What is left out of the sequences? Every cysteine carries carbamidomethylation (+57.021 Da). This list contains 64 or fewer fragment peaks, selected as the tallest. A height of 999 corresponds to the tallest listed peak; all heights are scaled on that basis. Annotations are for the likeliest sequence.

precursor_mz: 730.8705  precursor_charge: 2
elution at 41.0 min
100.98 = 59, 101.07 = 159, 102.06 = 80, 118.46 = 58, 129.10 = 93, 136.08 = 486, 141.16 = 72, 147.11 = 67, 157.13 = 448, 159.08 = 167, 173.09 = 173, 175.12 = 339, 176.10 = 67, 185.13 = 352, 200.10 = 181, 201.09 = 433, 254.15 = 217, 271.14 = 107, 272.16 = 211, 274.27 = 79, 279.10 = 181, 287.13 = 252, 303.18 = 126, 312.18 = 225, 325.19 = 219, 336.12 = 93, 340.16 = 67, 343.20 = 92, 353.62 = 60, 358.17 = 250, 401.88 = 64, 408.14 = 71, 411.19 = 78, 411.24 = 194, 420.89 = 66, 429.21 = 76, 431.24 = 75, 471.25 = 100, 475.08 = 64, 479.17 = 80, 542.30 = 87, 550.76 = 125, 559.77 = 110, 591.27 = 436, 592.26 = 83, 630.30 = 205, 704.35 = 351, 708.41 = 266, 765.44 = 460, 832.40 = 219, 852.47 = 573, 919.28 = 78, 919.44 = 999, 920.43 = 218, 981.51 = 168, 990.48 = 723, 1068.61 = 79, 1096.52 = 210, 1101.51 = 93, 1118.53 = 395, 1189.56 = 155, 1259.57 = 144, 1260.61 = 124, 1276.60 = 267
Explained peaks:
  175.12 y(1)
  303.18 y(3)
  431.24 y(4)
  591.27 y(5)
  704.35 y(6)
  832.40 y(7)
  919.44 y(8)
  990.48 y(9)
  1118.53 y(10)
  559.77 y(10)(2+)
  1189.56 y(11)
  1276.60 y(12)
  185.13 b(2)
  272.16 b(3)
  343.20 b(4)
  471.25 b(5)
  542.30 b(6)
  1101.51 y(10)-NH3
  550.76 y(10)-H2O(2+)
  1259.57 y(12)-NH3
  630.30 y(12)-NH3(2+)
  254.15 b(3)-H2O
  325.19 b(4)-H2O
  852.47 b(9)-H2O
  157.13 a(2)
  159.08 SA internal
  200.10 AQ internal
  271.14 AQA internal
  287.13 SAQ internal
  358.17 SAQA internal
  101.07 imm Q
Ranking:
* AISAQASQICQGAR (99%)
Modified residues: only the fixed ones
Error: +4.3 ppm
Backbone bonds with an ion: 11 of 13
Observed mass: 1459.726 Da
Order not shown by the fragments: A1-I2, G12-A13
Likely co-fragmented peptide: AEYDESGPSIVHR, charge 2, m/z 730.34; its peaks: b(2) 201.09, y(2) 312.18, y(3) 411.24, b(4) 479.17, y(6) 708.41, y(7) 765.44, y(9) 981.51

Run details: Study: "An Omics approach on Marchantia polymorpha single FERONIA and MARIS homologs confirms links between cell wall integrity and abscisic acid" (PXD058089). Derived from Marchantia polymorpha. Protease for the digest: trypsin. These are HCD spectra acquired on Q Exactive Plus.